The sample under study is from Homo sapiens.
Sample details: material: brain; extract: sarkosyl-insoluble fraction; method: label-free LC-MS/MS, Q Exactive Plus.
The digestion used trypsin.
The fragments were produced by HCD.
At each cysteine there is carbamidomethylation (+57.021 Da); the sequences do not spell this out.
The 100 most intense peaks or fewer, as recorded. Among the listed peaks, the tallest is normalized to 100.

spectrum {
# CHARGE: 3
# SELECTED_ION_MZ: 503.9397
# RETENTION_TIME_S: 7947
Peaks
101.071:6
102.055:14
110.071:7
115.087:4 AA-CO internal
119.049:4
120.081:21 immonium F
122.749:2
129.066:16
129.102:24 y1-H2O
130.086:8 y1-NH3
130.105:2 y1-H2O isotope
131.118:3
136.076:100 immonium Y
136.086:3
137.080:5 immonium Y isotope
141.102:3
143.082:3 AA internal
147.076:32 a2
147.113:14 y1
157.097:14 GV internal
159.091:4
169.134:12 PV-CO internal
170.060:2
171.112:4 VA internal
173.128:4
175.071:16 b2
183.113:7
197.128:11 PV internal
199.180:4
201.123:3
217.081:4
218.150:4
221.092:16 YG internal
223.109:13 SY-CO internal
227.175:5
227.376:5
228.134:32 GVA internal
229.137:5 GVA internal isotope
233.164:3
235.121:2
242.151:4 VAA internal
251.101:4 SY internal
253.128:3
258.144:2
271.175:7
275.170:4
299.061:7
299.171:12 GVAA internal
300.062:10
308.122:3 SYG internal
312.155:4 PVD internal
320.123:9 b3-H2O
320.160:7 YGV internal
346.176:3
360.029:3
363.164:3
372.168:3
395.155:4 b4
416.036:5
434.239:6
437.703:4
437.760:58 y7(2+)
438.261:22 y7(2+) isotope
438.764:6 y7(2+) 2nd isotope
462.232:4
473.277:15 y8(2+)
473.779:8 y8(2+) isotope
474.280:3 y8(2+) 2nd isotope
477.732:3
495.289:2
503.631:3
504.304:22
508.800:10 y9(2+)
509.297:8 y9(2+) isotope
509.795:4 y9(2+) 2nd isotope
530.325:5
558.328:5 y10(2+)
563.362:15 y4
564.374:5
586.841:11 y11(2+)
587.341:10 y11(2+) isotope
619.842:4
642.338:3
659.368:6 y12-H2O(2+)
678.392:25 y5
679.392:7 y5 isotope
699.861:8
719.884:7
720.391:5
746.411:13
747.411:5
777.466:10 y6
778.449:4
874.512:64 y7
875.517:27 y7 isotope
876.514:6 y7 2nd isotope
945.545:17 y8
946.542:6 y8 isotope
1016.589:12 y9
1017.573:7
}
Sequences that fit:
1. SSYGVAAPVDFLRK [99%]
Bond coverage: 10 of 13 | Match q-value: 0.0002 | Protein: Membrane-associated phosphatidylinositol transfer protein 1 (PITPNM1, O00562) | Protein positions: 1190-1203 | Neutral mass: 1508.797 Da | Order not shown by the fragments: F11-R13